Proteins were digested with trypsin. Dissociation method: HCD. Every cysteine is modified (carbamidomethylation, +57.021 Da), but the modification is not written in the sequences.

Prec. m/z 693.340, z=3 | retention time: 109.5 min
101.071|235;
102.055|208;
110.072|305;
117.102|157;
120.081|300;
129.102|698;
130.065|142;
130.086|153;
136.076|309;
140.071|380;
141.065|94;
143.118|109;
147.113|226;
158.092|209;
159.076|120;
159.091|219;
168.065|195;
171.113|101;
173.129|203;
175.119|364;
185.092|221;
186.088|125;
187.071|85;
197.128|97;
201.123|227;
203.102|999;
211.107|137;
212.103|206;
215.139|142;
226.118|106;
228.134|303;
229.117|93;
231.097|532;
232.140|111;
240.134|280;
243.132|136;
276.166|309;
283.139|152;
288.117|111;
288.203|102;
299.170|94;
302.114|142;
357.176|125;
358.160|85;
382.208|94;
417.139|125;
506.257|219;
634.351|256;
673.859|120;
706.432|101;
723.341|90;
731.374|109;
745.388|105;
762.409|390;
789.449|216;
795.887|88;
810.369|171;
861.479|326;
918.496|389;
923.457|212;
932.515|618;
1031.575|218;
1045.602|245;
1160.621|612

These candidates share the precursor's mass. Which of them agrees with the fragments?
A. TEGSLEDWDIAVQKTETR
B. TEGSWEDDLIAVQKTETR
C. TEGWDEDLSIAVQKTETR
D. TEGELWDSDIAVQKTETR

A
b and y ions matched to peaks: 14 for A, 10 for B, 11 for C and 11 for D.

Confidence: confident
Peak assignments: immonium Q (101.071); immonium E (102.055); internal AV-CO (143.118); y1-NH3 (158.092); internal EG-CO (159.076); immonium W (159.091); internal AV (171.113); internal SL-CO (173.129); y1 (175.119); internal EG (187.071); internal SL (201.123); a2 (203.102); internal LE-CO (215.139); internal VQ (228.134); internal DI (229.117); b2 (231.097); internal LE (243.132); y2 (276.166); b3 (288.117); internal AVQ (299.170); internal DW (302.114); internal LED (358.160); internal DWD (417.139); y4 (506.257); y5 (634.351); y11++ (673.859); y12++ (731.374); y6-NH3 (745.388); y6 (762.409); y13++ (795.887); y7 (861.479); y8 (932.515); y9 (1045.602); y10 (1160.621)